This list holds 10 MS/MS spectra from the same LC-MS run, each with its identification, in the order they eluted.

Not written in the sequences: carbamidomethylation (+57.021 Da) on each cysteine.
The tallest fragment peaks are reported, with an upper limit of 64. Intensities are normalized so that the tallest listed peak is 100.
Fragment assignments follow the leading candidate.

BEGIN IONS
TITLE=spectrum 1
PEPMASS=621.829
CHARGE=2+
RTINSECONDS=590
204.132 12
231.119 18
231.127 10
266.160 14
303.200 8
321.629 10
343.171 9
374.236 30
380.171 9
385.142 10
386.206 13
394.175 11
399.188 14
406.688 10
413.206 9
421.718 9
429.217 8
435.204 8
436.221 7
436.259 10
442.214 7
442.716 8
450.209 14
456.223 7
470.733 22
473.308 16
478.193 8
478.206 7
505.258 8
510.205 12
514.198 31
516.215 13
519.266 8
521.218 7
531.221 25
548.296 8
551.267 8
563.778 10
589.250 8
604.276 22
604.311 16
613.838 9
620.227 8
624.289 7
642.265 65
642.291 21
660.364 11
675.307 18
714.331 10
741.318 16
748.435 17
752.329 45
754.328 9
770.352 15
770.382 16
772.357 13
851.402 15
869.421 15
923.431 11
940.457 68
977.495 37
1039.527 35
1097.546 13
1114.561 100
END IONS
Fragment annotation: y2 (204.132); y3 (303.200); y4 (374.236); y5 (473.308); y7 (748.435); y9 (977.495); y10 (1114.561); b2 (266.160); b5 (642.291); b6 (770.352); b7 (869.421); b8 (940.457); b8^2 (470.733); b9 (1039.527); y10-17 (1097.546); b4-17 (478.206); b5-18 (624.289); b7-18 (851.402); b8-17 (923.431); int. HDNF (514.198)
Top candidate: KHDNFQVAVGK (confident)
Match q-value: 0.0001; Measured neutral mass: 1241.643 Da

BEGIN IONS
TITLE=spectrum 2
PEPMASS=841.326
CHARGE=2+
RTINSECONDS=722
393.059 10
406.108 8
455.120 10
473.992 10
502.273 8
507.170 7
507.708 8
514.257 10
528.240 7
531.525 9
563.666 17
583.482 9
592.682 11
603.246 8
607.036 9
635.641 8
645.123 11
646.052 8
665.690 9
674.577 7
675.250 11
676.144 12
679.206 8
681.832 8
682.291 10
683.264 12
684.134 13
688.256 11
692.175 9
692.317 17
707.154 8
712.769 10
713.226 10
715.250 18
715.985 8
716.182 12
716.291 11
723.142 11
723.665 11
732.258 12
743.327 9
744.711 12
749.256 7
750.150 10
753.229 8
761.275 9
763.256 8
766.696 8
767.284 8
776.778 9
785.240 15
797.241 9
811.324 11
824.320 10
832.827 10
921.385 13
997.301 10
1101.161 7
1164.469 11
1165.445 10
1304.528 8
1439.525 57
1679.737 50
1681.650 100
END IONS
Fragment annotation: y6 (692.317); y8 (921.385); y10 (1164.469); y12 (1439.525); b6 (761.275); parent (1681.650)
Top candidate: IECDDQNDGSCNVR (fairly confident)
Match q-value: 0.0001; Measured neutral mass: 1680.637 Da

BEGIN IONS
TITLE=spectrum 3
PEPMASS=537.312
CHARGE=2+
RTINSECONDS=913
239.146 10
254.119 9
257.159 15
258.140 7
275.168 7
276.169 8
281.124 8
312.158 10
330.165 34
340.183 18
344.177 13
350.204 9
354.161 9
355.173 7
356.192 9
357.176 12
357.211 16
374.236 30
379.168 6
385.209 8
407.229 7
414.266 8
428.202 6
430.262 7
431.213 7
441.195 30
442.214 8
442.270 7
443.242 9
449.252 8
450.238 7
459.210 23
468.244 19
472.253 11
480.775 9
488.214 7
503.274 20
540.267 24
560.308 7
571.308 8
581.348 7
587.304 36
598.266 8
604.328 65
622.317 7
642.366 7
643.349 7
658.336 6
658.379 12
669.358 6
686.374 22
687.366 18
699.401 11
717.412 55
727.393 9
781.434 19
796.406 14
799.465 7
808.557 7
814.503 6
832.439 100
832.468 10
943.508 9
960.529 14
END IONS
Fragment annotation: y2 (275.168); y3 (374.236); y4 (503.274); y5 (604.328); y6 (717.412); y7 (832.439); y8 (960.529); y8^2 (480.775); b3 (357.211); b7 (799.465); y2-18 (257.159); y2-17 (258.140); y5-17 (587.304); y6-18 (699.401); y6-18^2 (350.204); y8-17 (943.508); y8-17^2 (472.253); b3-17 (340.183); b7-18 (781.434); int. DLT (330.165); int. LTE (344.177); int. EVQ (357.176)
Top candidate: LKDLTEVQK (confident)
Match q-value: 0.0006; Measured neutral mass: 1072.609 Da

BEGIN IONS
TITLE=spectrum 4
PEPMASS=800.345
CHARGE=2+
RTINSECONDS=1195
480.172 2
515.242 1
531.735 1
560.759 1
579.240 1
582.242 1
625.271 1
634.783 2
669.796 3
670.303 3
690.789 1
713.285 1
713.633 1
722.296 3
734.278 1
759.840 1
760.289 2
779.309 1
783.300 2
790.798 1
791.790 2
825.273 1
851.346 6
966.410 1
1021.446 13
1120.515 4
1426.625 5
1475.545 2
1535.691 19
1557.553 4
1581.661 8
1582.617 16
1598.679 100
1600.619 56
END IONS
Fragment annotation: y5 (722.296); y6 (851.346); y8 (1021.446); y9 (1120.515); y9^2 (560.759); y11^2 (669.796); b5 (480.172); b6 (579.240); b13^2 (713.285); y10-18^2 (625.271); b6-64 (515.242); y11^2 iso1 (670.303)
Top candidate: SSSAM[+15.9949]VGIECHYSR (fairly confident)
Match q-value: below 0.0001; Protein: Zona pellucida sperm-binding protein 3 (LOC109059198, A0A8C1VY51); Protein positions: 220-233; Measured neutral mass: 1598.675 Da

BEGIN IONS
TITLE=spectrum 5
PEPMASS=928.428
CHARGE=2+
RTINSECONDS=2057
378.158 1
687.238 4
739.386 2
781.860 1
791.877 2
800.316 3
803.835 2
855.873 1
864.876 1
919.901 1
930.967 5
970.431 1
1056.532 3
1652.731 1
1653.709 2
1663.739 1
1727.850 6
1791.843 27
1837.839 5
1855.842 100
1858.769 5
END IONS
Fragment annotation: y7 (739.386); y10 (1056.532); y14^2 (791.877); b6 (687.238); b7 (800.316); b9 (970.431); b15 (1652.731); parent-17^2 (919.901); parent (1855.842)
Top candidate: SADM[+15.9949]EHLGIM[+15.9949]GPMIHGK (fairly confident)
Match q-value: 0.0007; Measured neutral mass: 1854.841 Da

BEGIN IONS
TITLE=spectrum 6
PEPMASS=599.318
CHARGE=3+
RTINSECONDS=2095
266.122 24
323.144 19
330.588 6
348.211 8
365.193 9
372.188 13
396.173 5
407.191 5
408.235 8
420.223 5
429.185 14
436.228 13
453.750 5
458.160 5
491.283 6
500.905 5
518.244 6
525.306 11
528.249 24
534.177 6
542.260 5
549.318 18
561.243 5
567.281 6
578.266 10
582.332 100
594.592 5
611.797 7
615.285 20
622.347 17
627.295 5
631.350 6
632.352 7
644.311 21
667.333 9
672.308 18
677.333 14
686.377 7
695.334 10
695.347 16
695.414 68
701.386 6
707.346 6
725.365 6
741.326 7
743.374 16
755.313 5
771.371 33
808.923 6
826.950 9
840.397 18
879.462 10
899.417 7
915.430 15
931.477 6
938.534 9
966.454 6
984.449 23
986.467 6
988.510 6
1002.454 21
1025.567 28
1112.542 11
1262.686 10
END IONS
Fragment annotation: y5 (525.306); y6 (582.332); y7 (695.414); y7^2 (348.211); y10 (938.534); y11 (1025.567); y13^2 (631.350); b4 (407.191); b6 (672.308); b7 (771.371); b9 (915.430); b10 (1002.454); y13-18^2 (622.347); y14-18^2 (686.377); b8-18 (840.397); b10-18 (984.449); b11-18^2 (542.260); a6 (644.311); a7 (743.374); int. QH (266.122); int. GGHA (323.144); int. QHV (365.193); int. YQH (429.185); int. VYQH (528.249)
Top candidate: SGVYQHVSGSVLGGHAIK (confident)
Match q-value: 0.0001; Measured neutral mass: 1794.932 Da

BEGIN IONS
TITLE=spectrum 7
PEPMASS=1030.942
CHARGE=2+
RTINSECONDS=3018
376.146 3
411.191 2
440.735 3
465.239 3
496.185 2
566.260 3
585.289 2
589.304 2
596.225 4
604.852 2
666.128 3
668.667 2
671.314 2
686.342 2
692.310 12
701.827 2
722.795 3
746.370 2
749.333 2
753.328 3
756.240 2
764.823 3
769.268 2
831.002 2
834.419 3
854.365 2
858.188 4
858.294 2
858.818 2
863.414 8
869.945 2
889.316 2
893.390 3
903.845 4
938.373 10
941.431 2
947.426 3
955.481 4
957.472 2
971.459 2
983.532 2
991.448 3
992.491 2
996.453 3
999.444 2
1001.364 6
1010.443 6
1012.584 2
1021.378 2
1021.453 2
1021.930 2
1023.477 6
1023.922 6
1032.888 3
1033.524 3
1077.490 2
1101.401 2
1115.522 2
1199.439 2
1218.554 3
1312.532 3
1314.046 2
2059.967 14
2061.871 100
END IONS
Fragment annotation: y4 (596.225); y8 (938.373); y10 (1199.439); y11 (1312.532); b6 (692.310); b7 (749.333); parent-18^2 (1021.930)
Top candidate: VVFCDAGITCPSGTTCCR (fairly confident)
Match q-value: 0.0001; Measured neutral mass: 2059.869 Da

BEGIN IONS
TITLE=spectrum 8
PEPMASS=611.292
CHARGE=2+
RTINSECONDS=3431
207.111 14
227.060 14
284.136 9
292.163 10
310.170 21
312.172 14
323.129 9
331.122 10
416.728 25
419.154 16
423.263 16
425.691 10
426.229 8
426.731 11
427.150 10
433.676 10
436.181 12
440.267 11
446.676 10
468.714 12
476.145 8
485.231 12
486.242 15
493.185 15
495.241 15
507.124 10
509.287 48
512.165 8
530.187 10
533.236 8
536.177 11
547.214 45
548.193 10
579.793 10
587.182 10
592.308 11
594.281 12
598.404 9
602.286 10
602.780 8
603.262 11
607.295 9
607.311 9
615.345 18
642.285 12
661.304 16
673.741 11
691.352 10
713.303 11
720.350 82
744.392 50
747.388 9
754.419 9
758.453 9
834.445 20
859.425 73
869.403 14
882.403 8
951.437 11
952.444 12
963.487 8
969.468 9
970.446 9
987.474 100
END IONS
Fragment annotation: y3 (423.263); y6 (744.392); y7 (859.425); y8 (987.474); y8-18 (969.468); y8-17 (970.446); y8-18^2 (485.231); b5-18 (547.214); b5-17 (548.193); a2 (207.111); parent-18^2 (602.286); parent-17^2 (602.780)
Top candidate: SFQDSFSIYK (fairly confident)
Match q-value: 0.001; Measured neutral mass: 1220.569 Da

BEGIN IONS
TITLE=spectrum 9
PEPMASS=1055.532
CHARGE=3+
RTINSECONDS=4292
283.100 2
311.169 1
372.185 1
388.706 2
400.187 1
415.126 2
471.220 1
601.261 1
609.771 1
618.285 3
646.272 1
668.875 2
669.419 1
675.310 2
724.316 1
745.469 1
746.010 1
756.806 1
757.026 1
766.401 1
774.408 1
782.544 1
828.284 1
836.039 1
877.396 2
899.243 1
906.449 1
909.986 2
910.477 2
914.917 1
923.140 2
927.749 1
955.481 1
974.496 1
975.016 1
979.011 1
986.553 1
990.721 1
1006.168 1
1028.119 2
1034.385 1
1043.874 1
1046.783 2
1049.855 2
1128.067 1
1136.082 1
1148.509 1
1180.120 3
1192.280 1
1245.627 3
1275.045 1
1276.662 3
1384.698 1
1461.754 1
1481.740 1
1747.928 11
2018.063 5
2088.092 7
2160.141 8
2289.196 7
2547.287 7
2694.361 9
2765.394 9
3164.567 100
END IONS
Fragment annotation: y8 (774.408); y14^2 (668.875); y18 (1747.928); y19^2 (909.986); y21 (2018.063); y23 (2160.141); y25^2 (1180.120); y26^2 (1245.627); y27 (2547.287); y28 (2694.361); y29 (2765.394); y31^3 (974.496); b4 (400.187); b5 (471.220); b6 (618.285); b7 (675.310); b9 (877.396); y24-17^2 (1136.082); b3-18 (283.100); b6-17 (601.261); a4 (372.185); parent-17^3 (1049.855); parent (3164.567); int. APAA (311.169)
Top candidate: NEGVAFGMAQAAAQAPDQAPAAIPLKAENAGGK (fairly confident)
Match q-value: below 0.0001; Measured neutral mass: 3163.574 Da

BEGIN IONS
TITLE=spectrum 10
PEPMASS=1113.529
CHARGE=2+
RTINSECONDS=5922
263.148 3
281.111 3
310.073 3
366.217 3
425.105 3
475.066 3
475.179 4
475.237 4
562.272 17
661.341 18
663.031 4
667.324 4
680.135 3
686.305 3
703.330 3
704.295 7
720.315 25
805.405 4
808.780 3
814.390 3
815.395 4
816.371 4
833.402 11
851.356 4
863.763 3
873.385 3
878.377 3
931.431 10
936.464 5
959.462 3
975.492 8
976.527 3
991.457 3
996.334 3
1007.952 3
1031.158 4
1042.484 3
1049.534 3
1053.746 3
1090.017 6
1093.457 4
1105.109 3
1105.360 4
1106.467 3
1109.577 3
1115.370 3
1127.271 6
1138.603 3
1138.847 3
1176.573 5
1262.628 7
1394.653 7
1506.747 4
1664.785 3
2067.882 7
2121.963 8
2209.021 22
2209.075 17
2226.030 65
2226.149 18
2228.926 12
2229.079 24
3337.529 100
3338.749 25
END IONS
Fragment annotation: y4 (475.237); y5 (562.272); y6 (661.341); y9 (975.492); y12 (1262.628); y14 (1506.747); b6 (720.315); b7 (833.402); b15 (1664.785); b4-18 (475.179); b7-18 (815.395); b7-17 (816.371); a7 (805.405)
Top candidate: DFTENLLMSAENSLVSGWGR (fairly confident)
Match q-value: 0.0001; Protein: Coagulation factor IX (f9b, A0A8C1JWZ6); Protein positions: 373-392; Measured neutral mass: 2225.043 Da

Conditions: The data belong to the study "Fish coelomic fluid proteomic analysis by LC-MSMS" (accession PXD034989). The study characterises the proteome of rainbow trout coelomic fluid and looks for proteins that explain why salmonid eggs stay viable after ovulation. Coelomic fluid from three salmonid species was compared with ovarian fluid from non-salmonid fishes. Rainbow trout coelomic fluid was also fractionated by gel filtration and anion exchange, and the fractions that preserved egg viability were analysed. The digesting enzyme was trypsin. Note that the instrument was timsTOF Pro.